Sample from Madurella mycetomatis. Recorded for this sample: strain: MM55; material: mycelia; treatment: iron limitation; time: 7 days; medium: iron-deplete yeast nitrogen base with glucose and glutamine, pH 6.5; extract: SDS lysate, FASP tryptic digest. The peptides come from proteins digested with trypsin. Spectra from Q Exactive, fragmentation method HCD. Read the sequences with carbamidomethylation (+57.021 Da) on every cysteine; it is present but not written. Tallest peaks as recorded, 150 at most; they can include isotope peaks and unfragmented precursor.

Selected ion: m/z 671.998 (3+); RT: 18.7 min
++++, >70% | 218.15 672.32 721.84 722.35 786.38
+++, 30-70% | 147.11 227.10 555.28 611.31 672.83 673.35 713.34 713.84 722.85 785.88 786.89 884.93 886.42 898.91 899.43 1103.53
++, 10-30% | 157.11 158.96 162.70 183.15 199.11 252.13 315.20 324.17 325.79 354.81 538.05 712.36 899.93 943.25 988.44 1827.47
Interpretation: RPLEDTSSPSRTDQPEAK (0.90)
Modified residues: none
Chemical formula: C82H136N26O33
Theoretical neutral mass: 2012.9763 Da
From protein: Poly(RC)-binding protein 1 (MMYC01_206082, A0A175W1E1)
Location: 13-30
Protein's organism: Madurella mycetomatis
Order taken from the database: R1-D5, P9-D13, P15-E16
Fragment assignments: 147.11 y(1) | 199.11 int(PE-CO) | 218.15 y(2) | 227.10 int(PE) | 555.28 y(5)-NH3 | 611.31 b(5) | 712.36 b(6) | 713.34 b(13)-NH3^2 | 713.84 b(13)-NH3^2+i | 721.84 b(13)^2 | 722.35 b(13)^2+i | 722.85 b(13)^2+2i | 785.88 b(14)^2 | 786.38 b(14)^2+i | 886.42 b(8) | 898.91 b(16)^2